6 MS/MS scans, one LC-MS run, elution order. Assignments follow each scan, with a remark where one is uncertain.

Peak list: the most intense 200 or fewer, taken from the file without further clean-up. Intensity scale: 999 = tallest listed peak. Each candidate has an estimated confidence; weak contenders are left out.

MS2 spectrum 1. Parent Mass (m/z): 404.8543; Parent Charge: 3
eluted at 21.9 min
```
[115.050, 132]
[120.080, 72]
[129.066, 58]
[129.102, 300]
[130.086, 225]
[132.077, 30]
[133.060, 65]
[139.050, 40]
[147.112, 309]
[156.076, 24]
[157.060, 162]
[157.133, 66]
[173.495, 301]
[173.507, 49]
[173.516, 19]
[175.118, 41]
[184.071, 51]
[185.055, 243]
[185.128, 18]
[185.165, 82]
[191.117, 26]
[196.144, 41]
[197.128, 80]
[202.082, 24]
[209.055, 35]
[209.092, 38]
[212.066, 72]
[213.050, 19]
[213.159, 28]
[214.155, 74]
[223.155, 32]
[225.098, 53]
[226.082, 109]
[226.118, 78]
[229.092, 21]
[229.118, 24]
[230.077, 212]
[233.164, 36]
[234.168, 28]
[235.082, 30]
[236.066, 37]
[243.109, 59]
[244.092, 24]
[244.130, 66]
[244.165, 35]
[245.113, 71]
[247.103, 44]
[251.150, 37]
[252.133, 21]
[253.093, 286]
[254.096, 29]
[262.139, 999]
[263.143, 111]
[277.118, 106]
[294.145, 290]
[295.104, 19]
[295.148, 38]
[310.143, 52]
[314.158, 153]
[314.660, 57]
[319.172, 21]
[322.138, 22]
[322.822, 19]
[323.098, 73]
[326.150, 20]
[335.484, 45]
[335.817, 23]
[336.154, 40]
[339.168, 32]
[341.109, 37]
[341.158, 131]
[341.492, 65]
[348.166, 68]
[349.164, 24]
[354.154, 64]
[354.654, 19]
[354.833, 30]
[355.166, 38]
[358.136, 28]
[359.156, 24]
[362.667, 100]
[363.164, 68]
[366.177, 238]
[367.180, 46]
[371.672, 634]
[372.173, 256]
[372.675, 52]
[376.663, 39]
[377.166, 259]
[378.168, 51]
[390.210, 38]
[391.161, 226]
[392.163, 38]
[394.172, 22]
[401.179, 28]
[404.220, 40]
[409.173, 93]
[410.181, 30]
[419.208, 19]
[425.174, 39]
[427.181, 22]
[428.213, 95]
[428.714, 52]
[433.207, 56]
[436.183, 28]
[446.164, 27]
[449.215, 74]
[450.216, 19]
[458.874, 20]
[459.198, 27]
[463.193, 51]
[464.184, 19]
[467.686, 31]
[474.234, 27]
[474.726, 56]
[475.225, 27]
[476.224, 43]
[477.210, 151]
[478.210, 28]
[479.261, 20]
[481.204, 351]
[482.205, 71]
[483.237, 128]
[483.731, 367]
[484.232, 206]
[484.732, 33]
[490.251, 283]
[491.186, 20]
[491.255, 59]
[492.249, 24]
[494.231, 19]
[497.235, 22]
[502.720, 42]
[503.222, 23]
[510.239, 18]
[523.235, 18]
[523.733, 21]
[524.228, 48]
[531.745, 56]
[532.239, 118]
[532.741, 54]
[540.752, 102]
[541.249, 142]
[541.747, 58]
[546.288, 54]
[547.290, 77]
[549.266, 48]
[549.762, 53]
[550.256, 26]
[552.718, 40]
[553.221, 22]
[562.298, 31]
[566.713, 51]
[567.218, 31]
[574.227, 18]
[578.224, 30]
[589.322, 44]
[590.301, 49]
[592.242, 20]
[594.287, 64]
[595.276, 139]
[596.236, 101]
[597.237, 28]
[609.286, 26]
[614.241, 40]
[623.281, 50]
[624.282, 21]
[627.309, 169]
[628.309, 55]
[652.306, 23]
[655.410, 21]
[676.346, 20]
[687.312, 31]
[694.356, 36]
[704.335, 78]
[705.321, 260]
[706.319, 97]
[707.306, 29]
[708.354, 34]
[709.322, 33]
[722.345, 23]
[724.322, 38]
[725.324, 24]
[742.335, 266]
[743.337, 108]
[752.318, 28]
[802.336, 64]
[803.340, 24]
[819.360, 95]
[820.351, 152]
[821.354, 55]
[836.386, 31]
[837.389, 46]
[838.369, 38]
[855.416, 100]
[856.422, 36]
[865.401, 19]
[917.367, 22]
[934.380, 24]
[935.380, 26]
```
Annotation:
  147.112 y1
  262.139 y2
  377.166 y3
  490.251 y4
  627.309 y5
  314.158 y5++
  742.335 y6
  371.672 y6++
  855.416 y7
  428.213 y7++
  549.266 y9++
  230.077 b2
  358.136 b3
  836.386 b7
  129.102 y1-H2O
  130.086 y1-NH3
  244.130 y2-H2O
  245.113 y2-NH3
  359.156 y3-H2O
  724.322 y6-H2O
  362.667 y6-H2O++
  419.208 y7-H2O++
  483.237 y8-H2O++
  483.731 y8-NH3++
  540.752 y9-NH3++
  212.066 b2-H2O
  213.050 b2-NH3
  341.109 b3-NH3
  819.360 b7-NH3
  410.181 b7-NH3++
  934.380 b8-NH3
  202.082 a2
  223.155 internal HI-CO
  225.098 internal DH-CO
  229.118 internal ID
  243.109 internal NQ
  251.150 internal HI
  253.093 internal DH
  366.177 internal IDH
  479.261 internal IDHI
  481.204 internal DHID
  254.096 internal DH isotope
  263.143 y2 isotope
  314.660 y5++ isotope
  367.180 internal IDH isotope
  372.173 y6++ isotope
  372.675 y6++ 2nd isotope
  378.168 y3 isotope
  428.714 y7++ isotope
  482.205 internal DHID isotope
  484.232 y8-NH3++ isotope
  484.732 y8-NH3++ 2nd isotope
  491.255 y4 isotope
  628.309 y5 isotope
  725.324 y6-H2O isotope
  743.337 y6 isotope
  856.422 y7 isotope
  935.380 b8-NH3 isotope
Possible identities:
1. N(+0.98)NQIDHIDDK: low
2. NN(+0.98)QIDHIDDK: very low
Same sequence; the site is what is uncertain.
Precursor neutral mass: 1211.541 Da

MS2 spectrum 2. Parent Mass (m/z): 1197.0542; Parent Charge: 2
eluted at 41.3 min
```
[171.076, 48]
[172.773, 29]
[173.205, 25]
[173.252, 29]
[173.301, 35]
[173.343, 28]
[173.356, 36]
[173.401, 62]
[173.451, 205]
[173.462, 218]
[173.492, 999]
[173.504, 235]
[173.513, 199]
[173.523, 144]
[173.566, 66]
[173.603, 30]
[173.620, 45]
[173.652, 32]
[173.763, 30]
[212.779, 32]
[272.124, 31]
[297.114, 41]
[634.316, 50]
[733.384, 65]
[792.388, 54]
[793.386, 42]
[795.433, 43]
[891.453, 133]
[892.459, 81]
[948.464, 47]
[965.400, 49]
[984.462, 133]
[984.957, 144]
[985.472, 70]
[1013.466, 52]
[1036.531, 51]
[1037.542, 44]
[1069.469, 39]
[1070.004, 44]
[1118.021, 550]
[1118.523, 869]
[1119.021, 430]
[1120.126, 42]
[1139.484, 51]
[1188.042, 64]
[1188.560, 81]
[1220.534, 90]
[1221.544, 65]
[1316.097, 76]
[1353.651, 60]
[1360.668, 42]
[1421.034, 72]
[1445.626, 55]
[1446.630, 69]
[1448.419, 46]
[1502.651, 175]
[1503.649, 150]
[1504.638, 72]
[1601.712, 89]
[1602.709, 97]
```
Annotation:
  965.400 y9
  1220.534 y12
  1445.626 y14
  1502.651 y15
  1601.712 y16
  984.462 y20++
  1118.021 y23++
  792.388 b9
  891.453 b10
  948.464 b11
  1188.042 parent-H2O++
  1188.560 parent-NH3++
  272.124 internal TGP(+15.99)
  793.386 b9 isotope
  892.459 b10 isotope
  984.957 y20++ isotope
  1118.523 y23++ isotope
  1119.021 y23++ 2nd isotope
  1221.544 y12 isotope
  1446.630 y14 isotope
  1503.649 y15 isotope
  1602.709 y16 isotope
Possible identities:
1. TGPP(+15.99)GPP(+15.99)GVVGPQGPTGETGP(+15.99)M(+15.99)GER: very low
2. TGP(+15.99)PGPP(+15.99)GVVGPQGPTGETGP(+15.99)M(+15.99)GER: very low
Same sequence; the site is what is uncertain.
Precursor neutral mass: 2392.094 Da

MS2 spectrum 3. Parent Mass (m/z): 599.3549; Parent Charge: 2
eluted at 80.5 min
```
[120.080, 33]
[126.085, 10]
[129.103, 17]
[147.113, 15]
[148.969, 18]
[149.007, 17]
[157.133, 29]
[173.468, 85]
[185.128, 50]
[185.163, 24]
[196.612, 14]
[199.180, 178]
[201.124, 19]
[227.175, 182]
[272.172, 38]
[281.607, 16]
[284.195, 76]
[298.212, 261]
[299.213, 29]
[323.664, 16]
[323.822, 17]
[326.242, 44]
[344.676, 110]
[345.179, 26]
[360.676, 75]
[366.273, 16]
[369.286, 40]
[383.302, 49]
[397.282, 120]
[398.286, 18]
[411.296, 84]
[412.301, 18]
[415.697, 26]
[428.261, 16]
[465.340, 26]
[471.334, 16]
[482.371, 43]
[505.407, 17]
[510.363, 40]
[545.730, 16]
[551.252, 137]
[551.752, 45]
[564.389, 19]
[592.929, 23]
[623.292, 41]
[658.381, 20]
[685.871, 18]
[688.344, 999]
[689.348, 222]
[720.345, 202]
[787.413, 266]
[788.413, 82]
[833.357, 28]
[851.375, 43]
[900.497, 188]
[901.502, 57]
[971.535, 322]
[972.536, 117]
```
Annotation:
  272.172 y2
  428.261 y4
  688.344 y6
  344.676 y6++
  787.413 y7
  900.497 y8
  971.535 y9
  227.175 b2
  298.212 b3
  411.296 b4
  510.363 b5
  199.180 a2
  383.302 a4
  482.371 a5
  157.133 internal LA-CO
  185.128 internal LA
  284.195 internal ALV
  397.282 internal LALV
  299.213 b3 isotope
  345.179 y6++ isotope
  398.286 internal LALV isotope
  412.301 b4 isotope
  689.348 y6 isotope
  788.413 y7 isotope
  901.502 y8 isotope
  972.536 y9 isotope
Possible identities:
1. LLALVPM(+31.99)GVPR: high
Precursor mass error: +0.1 ppm
Bond coverage: 6 of 10
Precursor neutral mass: 1196.695 Da

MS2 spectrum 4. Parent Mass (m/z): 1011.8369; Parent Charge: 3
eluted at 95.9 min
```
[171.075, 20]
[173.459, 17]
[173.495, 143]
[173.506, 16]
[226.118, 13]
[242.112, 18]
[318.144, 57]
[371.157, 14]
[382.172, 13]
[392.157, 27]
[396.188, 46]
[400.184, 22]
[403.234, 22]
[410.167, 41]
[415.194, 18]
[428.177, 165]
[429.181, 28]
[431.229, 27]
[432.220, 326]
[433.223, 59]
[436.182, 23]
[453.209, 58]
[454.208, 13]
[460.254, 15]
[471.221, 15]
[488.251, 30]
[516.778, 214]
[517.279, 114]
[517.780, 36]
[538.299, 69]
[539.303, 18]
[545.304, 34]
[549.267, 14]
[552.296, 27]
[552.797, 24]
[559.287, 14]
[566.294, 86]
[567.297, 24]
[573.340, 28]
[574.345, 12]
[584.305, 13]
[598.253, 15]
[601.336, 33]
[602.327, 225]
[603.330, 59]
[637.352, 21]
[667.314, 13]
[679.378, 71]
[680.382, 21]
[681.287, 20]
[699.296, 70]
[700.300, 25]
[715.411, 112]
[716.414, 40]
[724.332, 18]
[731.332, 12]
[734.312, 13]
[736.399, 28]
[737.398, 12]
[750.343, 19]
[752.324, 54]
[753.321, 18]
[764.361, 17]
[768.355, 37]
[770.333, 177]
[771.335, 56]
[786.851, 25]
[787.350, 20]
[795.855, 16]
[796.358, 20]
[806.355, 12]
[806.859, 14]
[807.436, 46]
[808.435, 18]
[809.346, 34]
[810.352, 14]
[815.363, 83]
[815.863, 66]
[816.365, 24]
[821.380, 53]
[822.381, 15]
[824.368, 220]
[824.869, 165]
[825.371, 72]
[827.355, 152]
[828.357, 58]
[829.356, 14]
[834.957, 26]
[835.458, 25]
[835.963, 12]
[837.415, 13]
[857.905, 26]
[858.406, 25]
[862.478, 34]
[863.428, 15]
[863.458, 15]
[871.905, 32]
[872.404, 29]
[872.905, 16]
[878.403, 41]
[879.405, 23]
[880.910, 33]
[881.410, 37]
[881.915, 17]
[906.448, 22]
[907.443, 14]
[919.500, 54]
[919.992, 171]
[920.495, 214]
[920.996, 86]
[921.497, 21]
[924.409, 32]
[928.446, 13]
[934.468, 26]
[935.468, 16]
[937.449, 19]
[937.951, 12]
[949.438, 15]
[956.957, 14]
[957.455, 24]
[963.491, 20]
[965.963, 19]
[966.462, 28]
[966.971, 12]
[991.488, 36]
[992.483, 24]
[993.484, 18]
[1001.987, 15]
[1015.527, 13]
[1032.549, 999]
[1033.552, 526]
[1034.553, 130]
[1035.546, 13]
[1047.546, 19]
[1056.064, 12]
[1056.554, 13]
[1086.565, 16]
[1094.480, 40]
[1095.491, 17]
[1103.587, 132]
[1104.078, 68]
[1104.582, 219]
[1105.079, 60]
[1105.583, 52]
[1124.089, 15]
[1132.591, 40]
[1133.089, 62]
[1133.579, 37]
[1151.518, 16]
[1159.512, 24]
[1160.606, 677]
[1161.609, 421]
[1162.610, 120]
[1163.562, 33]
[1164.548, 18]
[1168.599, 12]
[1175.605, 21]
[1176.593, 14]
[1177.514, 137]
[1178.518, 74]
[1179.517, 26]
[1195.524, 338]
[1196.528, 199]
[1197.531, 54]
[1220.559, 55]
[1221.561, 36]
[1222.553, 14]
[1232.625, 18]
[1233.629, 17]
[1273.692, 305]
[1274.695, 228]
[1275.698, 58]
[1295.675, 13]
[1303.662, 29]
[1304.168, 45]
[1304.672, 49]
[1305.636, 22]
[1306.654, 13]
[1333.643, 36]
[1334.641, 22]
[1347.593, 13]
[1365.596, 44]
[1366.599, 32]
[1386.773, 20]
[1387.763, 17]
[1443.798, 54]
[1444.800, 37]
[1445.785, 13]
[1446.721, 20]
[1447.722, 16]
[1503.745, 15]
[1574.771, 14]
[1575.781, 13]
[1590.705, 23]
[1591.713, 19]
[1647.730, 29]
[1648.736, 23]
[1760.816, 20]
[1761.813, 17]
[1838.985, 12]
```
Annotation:
  432.220 y4
  545.304 y5
  602.327 y6
  715.411 y7
  862.478 y8
  919.500 y9
  460.254 y9++
  1032.549 y10
  516.778 y10++
  1103.587 y11
  552.296 y11++
  1160.606 y12
  1273.692 y13
  637.352 y13++
  1386.773 y14
  1443.798 y15
  834.957 y17++
  1838.985 y19
  919.992 y19++
  1132.591 y24++
  1303.662 y28++
  242.112 b3
  428.177 b5
  598.253 b7
  699.296 b8
  770.333 b9
  827.355 b10
  924.409 b11
  1094.480 b13
  1195.524 b14
  1365.596 b16
  1590.705 b18
  1647.730 b19
  1760.816 b20
  415.194 y4-NH3
  1015.527 y10-NH3
  1086.565 y11-NH3
  410.167 b5-H2O
  681.287 b8-H2O
  752.324 b9-H2O
  809.346 b10-H2O
  1177.514 b14-H2O
  1347.593 b16-H2O
  400.184 a5
  171.075 internal P(+15.99)G
  226.118 internal PQ
  318.144 internal P(+15.99)GF
  371.157 internal PSGE
  396.188 internal P(+15.99)GPQ
  431.229 internal P(+15.99)GFL
  453.209 internal P(+15.99)GPQG
  488.251 internal P(+15.99)GFLG
  566.294 internal P(+15.99)GPQGI
  601.336 internal P(+15.99)GFLGL
  429.181 b5 isotope
  433.223 y4 isotope
  517.279 y10++ isotope
  517.780 y10++ 2nd isotope
  552.797 y11++ isotope
  567.297 internal P(+15.99)GPQGI isotope
  603.330 y6 isotope
  700.300 b8 isotope
  716.414 y7 isotope
  753.321 b9-H2O isotope
  771.335 b9 isotope
  810.352 b10-H2O isotope
  828.357 b10 isotope
  829.356 b10 2nd isotope
  835.458 y17++ isotope
  835.963 y17++ 2nd isotope
  920.495 y19++ isotope
  920.996 y19++ 2nd isotope
  921.497 y19++ 3rd isotope
  1033.552 y10 isotope
  1034.553 y10 2nd isotope
  1095.491 b13 isotope
  1133.089 y24++ isotope
  1161.609 y12 isotope
  1162.610 y12 2nd isotope
  1178.518 b14-H2O isotope
  1179.517 b14-H2O 2nd isotope
  1196.528 b14 isotope
  1197.531 b14 2nd isotope
  1274.695 y13 isotope
  1275.698 y13 2nd isotope
  1304.168 y28++ isotope
  1304.672 y28++ 2nd isotope
  1366.599 b16 isotope
  1444.800 y15 isotope
  1591.713 b18 isotope
  1648.736 b19 isotope
  1761.813 b20 isotope
Possible identities:
1. GPSGEP(+15.99)GTAGPP(+15.99)GTP(+15.99)GPQGILGAP(+15.99)GFLGLP(+15.99)GSR: moderate
Precursor neutral mass: 3032.489 Da

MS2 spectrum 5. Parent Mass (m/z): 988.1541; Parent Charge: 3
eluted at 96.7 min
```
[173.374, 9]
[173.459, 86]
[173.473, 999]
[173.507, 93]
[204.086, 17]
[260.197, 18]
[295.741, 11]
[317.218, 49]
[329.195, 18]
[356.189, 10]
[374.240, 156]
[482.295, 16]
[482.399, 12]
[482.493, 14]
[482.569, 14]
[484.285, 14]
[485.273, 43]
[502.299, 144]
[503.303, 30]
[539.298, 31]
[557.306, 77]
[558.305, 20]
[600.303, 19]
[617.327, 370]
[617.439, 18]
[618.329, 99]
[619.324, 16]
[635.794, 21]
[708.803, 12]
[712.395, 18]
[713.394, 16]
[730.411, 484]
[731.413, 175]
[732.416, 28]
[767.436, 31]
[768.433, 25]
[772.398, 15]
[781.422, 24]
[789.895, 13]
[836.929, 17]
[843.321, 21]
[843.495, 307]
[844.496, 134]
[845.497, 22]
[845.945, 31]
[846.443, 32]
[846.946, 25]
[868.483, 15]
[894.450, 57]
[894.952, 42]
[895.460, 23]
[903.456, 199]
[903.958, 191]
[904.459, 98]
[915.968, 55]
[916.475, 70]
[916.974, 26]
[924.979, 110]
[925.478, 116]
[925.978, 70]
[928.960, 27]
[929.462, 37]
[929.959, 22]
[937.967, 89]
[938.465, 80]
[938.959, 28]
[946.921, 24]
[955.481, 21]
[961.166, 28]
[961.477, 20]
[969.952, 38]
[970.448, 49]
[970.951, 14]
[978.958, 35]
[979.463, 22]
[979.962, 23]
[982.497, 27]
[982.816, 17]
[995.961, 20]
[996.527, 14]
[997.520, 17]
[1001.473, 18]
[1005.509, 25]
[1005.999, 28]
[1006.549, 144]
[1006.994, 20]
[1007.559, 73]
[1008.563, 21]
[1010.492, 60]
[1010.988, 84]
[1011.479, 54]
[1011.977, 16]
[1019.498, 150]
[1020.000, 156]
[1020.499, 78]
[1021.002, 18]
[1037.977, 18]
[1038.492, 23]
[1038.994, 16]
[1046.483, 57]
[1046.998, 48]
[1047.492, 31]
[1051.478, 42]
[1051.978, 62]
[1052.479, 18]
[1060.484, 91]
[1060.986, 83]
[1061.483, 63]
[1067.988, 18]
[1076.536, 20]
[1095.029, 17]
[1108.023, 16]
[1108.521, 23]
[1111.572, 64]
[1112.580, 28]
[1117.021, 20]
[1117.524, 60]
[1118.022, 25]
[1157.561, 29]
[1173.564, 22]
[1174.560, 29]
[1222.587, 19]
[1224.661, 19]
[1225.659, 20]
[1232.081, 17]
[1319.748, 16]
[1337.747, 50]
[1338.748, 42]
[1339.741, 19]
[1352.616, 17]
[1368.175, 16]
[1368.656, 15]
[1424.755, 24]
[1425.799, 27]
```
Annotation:
  260.197 y2
  317.218 y3
  374.240 y4
  502.299 y5
  617.327 y6
  730.411 y7
  843.495 y8
  1006.549 y9
  1157.561 y10
  557.306 b5
  767.436 b7
  868.483 b8
  1111.572 b10
  1224.661 b11
  1337.747 b12
  1424.755 b13
  781.422 b14++
  845.945 b15++
  903.456 b16++
  978.958 b17++
  1060.484 b18++
  1117.021 b19++
  1173.564 b20++
  485.273 y5-NH3
  600.303 y6-NH3
  712.395 y7-H2O
  539.298 b5-H2O
  1319.748 b12-H2O
  836.929 b15-H2O++
  894.450 b16-H2O++
  969.952 b17-H2O++
  970.448 b17-NH3++
  1051.478 b18-H2O++
  1051.978 b18-NH3++
  1108.023 b19-H2O++
  1222.587 b21-NH3++
  329.195 internal ATR
  503.303 y5 isotope
  558.305 b5 isotope
  618.329 y6 isotope
  713.394 y7-H2O isotope
  731.413 y7 isotope
  732.416 y7 2nd isotope
  768.433 b7 isotope
  844.496 y8 isotope
  845.497 y8 2nd isotope
  846.443 b15++ isotope
  846.946 b15++ 2nd isotope
  894.952 b16-H2O++ isotope
  895.460 b16-H2O++ 2nd isotope
  903.958 b16++ isotope
  904.459 b16++ 2nd isotope
  970.951 b17-NH3++ isotope
  979.463 b17++ isotope
  979.962 b17++ 2nd isotope
  1007.559 y9 isotope
  1008.563 y9 2nd isotope
  1052.479 b18-NH3++ isotope
  1060.986 b18++ isotope
  1061.483 b18++ 2nd isotope
  1108.521 b19-H2O++ isotope
  1112.580 b10 isotope
  1225.659 b11 isotope
  1338.748 b12 isotope
  1339.741 b12 2nd isotope
Possible identities:
1. EVATRPLTQDLLSHEDC(+47.98)YILDQGGLK: high
Precursor mass error: +0.5 ppm
Bond coverage: 18 of 25
Precursor neutral mass: 2961.440 Da

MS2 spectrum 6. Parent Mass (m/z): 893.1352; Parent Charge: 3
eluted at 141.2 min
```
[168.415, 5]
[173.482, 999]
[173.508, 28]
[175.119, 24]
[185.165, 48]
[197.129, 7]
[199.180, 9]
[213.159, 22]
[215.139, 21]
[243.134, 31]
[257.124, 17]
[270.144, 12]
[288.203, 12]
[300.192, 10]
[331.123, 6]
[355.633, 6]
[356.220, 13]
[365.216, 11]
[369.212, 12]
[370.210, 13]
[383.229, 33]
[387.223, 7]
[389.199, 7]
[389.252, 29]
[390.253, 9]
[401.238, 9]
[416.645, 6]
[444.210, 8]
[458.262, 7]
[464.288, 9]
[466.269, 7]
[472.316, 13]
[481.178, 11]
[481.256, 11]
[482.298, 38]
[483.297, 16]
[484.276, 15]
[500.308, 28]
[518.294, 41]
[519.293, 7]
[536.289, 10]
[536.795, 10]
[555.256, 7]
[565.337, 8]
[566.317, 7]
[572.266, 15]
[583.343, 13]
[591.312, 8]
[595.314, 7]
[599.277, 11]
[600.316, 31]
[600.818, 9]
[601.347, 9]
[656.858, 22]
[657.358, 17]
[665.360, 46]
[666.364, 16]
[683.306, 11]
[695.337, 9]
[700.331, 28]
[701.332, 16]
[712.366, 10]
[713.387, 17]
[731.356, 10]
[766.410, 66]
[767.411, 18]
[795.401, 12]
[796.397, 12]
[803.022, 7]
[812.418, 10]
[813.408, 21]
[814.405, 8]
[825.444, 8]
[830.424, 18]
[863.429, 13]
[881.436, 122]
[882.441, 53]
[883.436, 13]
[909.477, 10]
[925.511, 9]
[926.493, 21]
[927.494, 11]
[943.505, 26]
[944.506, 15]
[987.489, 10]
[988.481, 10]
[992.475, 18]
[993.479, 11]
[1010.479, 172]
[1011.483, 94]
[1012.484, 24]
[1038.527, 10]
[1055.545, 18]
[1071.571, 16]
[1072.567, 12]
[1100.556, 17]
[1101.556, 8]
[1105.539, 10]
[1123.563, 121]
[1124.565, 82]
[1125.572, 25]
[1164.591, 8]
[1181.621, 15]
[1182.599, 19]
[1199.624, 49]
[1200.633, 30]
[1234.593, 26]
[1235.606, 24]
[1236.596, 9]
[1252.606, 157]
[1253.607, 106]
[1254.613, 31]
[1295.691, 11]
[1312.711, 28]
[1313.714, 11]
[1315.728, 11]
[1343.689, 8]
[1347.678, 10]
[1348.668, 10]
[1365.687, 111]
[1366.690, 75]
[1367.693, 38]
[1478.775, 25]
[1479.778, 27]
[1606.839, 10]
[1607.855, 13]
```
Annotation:
  175.119 y1
  288.203 y2
  389.252 y3
  518.294 y4
  665.360 y5
  766.410 y6
  881.436 y7
  1010.479 y8
  1123.563 y9
  1252.606 y10
  1365.687 y11
  1478.775 y12
  1606.839 y13
  213.159 b2
  300.192 b3
  401.238 b4
  500.308 b5
  830.424 b8
  943.505 b9
  1071.571 b10
  1199.624 b11
  1312.711 b12
  863.429 y7-H2O
  992.475 y8-H2O
  1234.593 y10-H2O
  1347.678 y11-H2O
  1348.668 y11-NH3
  795.401 y13-NH3++
  383.229 b4-H2O
  482.298 b5-H2O
  583.343 b6-H2O
  812.418 b8-H2O
  1181.621 b11-H2O
  1182.599 b11-NH3
  1295.691 b12-NH3
  185.165 a2
  472.316 a5
  197.129 internal TL-H2O
  215.139 internal TL
  243.134 internal IE
  257.124 internal QQ
  331.123 internal TNN(+0.98)
  356.220 internal IIE
  370.210 internal IQQ
  444.210 internal TNN(+0.98)I
  484.276 internal QIIE
  390.253 y3 isotope
  483.297 b5-H2O isotope
  519.293 y4 isotope
  666.364 y5 isotope
  767.411 y6 isotope
  882.441 y7 isotope
  944.506 b9 isotope
  993.479 y8-H2O isotope
  1011.483 y8 isotope
  1012.484 y8 2nd isotope
  1072.567 b10 isotope
  1124.565 y9 isotope
  1125.572 y9 2nd isotope
  1200.633 b11 isotope
  1235.606 y10-H2O isotope
  1253.607 y10 isotope
  1254.613 y10 2nd isotope
  1313.714 b12 isotope
  1366.690 y11 isotope
  1367.693 y11 2nd isotope
  1479.778 y12 isotope
  1607.855 y13 isotope
Possible identities:
1. VISTVTNN(+0.98)IQQIIEIEDTFETLR: low
2. VISTVTN(+0.98)NIQQIIEIEDTFETLR: low
Same sequence; the site is what is uncertain.
Precursor neutral mass: 2676.384 Da

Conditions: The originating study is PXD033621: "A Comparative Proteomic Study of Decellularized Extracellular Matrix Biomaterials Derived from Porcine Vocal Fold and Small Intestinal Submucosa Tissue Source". Organism of origin: Sus scrofa. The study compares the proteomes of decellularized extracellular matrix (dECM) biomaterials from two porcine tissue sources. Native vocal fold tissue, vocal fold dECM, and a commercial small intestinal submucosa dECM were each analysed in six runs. The sample: material: small intestinal submucosa; treatment: decellularized (commercial). The proteins had been digested by trypsin. Instrument | Orbitrap Fusion.